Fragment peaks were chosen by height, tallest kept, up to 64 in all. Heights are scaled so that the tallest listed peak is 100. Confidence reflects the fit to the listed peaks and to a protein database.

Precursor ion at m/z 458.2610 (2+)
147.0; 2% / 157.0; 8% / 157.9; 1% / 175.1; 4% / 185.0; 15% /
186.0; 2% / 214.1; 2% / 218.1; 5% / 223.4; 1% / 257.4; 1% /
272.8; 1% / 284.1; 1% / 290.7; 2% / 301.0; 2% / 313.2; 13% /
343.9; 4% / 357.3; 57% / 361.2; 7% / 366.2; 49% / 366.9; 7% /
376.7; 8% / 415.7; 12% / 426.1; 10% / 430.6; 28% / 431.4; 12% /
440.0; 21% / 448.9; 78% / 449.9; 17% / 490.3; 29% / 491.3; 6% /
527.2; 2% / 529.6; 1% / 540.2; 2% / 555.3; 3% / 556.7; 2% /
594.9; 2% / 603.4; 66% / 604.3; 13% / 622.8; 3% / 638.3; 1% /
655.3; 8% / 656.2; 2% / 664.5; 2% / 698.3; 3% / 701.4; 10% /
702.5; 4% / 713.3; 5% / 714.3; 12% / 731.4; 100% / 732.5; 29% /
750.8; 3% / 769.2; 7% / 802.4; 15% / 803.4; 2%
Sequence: LAQLTLEQ
How sure: confident
PTMs: none; Calculated mass: 914.5073 Da; Explained intensity: 58%; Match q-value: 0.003; Measured neutral mass: 914.507 Da
Interpreted peaks:
147.0; 2% y(1) / 157.0; 8% a(2) / 157.9; 1% unassigned / 175.1; 4% unassigned / 185.0; 15% b(2) /
186.0; 2% unassigned / 214.1; 2% unassigned / 218.1; 5% unassigned / 223.4; 1% unassigned / 257.4; 1% unassigned /
272.8; 1% unassigned / 284.1; 1% unassigned / 290.7; 2% unassigned / 301.0; 2% unassigned / 313.2; 13% b(3) /
343.9; 4% unassigned / 357.3; 57% unassigned / 361.2; 7% unassigned / 366.2; 49% unassigned / 366.9; 7% unassigned /
376.7; 8% unassigned / 415.7; 12% unassigned / 426.1; 10% b(4) / 430.6; 28% unassigned / 431.4; 12% unassigned /
440.0; 21% unassigned / 448.9; 78% p-H2O++ / 449.9; 17% unassigned / 490.3; 29% y(4) / 491.3; 6% y(4) 13C /
527.2; 2% unassigned / 529.6; 1% unassigned / 540.2; 2% unassigned / 555.3; 3% unassigned / 556.7; 2% unassigned /
594.9; 2% unassigned / 603.4; 66% y(5) / 604.3; 13% y(5) 13C / 622.8; 3% unassigned / 638.3; 1% unassigned /
655.3; 8% unassigned / 656.2; 2% unassigned / 664.5; 2% unassigned / 698.3; 3% unassigned / 701.4; 10% unassigned /
702.5; 4% unassigned / 713.3; 5% y(6)-H2O / 714.3; 12% y(6)-NH3 / 731.4; 100% y(6) / 732.5; 29% y(6) 13C /
750.8; 3% unassigned / 769.2; 7% unassigned / 802.4; 15% y(7) / 803.4; 2% y(7) 13C

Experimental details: Source organism: Homo sapiens. Sample conditions: strain: MCF-7; material: cells; extract: immunoprecipitate, in-gel trypsin digest. Enzyme: trypsin. Fragment m/z values are accurate only to about 0.5.